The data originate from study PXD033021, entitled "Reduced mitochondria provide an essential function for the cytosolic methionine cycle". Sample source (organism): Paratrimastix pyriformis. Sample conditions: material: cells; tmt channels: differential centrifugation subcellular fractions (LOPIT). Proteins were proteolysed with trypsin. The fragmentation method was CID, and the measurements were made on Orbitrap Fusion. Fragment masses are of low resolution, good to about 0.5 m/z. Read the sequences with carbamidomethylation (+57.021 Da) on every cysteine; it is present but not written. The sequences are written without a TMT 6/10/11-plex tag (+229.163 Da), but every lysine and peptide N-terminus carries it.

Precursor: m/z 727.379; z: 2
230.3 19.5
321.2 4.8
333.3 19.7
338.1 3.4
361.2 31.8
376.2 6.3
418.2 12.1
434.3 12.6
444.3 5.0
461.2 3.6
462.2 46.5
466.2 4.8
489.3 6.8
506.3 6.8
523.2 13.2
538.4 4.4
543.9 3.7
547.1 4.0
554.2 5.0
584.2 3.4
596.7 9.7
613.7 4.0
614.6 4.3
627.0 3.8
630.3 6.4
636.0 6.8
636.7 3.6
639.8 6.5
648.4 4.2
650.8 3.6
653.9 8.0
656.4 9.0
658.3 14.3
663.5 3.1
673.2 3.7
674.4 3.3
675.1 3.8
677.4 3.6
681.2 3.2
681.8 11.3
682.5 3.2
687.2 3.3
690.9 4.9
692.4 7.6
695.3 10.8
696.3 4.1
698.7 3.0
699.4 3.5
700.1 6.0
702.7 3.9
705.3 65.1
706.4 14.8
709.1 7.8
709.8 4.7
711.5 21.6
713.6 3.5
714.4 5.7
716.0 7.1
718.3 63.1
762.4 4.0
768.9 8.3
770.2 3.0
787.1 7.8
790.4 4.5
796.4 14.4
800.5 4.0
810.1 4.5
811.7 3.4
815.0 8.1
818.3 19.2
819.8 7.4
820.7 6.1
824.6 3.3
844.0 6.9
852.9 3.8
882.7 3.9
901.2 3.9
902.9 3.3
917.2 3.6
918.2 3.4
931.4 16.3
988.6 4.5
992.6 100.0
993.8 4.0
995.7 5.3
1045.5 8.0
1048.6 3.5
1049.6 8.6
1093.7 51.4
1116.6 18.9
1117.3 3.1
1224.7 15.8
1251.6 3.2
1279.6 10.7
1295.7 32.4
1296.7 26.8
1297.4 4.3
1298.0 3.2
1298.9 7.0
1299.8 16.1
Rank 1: MTPVCIGGAYR
Certainty: 0.99
Lower-ranked matches: none in contention
Mods: only the fixed ones
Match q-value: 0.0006
Source protein: Uncharacterized protein (PAPYR_6473, A0ABQ8UGP0)
Position in protein: 252-262
Organism: Paratrimastix pyriformis
Neutral mass: 1452.743 Da
Residues the ladder does not order: P3-V4
Ion assignments: y(2) (338.1) | y(4) (466.2) | y(5) (523.2) | y(7) (796.4) | y(9) (992.6) | y(10) (1093.7) | b(1) (361.2) | b(2) (462.2) | b(4) (658.3) | b(5) (818.3) | b(6) (931.4) | b(7) (988.6) | b(8) (1045.5) | b(9) (1116.6) | b(10) (1279.6) | y(5)-NH3 (506.3) | b(2)-H2O (444.3) | a(2) (434.3) | a(4) (630.3) | a(5) (790.4) | a(10) (1251.6) | parent-H2O(2+) (718.3)